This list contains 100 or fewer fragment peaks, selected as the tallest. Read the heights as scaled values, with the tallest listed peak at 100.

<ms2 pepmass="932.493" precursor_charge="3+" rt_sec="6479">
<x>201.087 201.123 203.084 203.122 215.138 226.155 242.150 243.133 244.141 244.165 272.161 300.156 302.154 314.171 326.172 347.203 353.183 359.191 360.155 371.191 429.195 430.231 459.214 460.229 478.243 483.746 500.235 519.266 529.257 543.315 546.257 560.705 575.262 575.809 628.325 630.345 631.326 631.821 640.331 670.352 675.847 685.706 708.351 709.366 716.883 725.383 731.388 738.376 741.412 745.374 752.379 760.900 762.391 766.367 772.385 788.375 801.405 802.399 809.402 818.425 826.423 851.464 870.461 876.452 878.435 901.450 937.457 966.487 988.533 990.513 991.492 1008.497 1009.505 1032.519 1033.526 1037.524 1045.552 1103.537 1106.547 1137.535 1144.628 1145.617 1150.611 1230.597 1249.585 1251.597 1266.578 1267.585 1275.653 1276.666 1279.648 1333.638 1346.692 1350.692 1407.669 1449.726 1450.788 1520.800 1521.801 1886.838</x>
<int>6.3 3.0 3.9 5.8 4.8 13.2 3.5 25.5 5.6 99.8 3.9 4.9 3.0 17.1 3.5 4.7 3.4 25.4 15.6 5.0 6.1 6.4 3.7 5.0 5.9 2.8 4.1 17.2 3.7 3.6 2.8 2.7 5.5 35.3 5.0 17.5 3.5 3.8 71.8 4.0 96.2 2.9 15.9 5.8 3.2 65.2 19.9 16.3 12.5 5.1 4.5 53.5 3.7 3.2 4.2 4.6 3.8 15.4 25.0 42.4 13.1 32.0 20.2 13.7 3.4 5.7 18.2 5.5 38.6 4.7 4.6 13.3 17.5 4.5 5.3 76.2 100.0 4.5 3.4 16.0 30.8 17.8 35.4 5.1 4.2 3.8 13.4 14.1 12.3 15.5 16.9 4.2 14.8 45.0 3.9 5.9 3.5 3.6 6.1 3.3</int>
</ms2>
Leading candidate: VPLGNEQIN[Deamidated]AIEAVAMVGGLSTSLADPK, leaning, 70%; PVLGNEQIN[Deamidated]AIEAVAMVGGLSTSLADPK, doubtful, 20%
Two adjacent residues could be the other way round.
Observed mass: 2794.457 Da
Labelled peaks (first sequence):
y2: 244.165
y3: 359.191
y4: 430.231
y5: 543.315
y5²⁺: 272.161
y6: 630.345
y7: 731.388
y8: 818.425
y10: 988.533
y11: 1045.552
y12: 1144.628
y13: 1275.653
y14: 1346.692
b7: 738.376
b8: 851.464
b9: 966.487
b10: 1037.524
b11: 1150.611
b12: 1279.648
b13: 1350.692
b15: 1520.800
y2-H2O: 226.155
y8-NH3: 801.405
int EA: 201.087
int LS: 201.123
int AM: 203.084
int IE-CO: 215.138
int QI: 242.150
int IE: 243.133
int IN[Deamidated]A: 300.156
int VAM: 302.154
int AIE: 314.171
int EQI-H2O: 353.183
int EQI: 371.191
int N[Deamidated]AIE: 429.195
y13 M+1: 1276.666
b15 M+1: 1521.801

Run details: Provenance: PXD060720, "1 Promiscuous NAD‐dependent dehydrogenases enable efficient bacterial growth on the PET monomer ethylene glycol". Material from Paracoccus denitrificans SD1 was analysed. Experimental condition: material: cells. Enzyme used for proteolysis: trypsin. Precursors were fragmented using HCD; instrument: Orbitrap Exploris 480.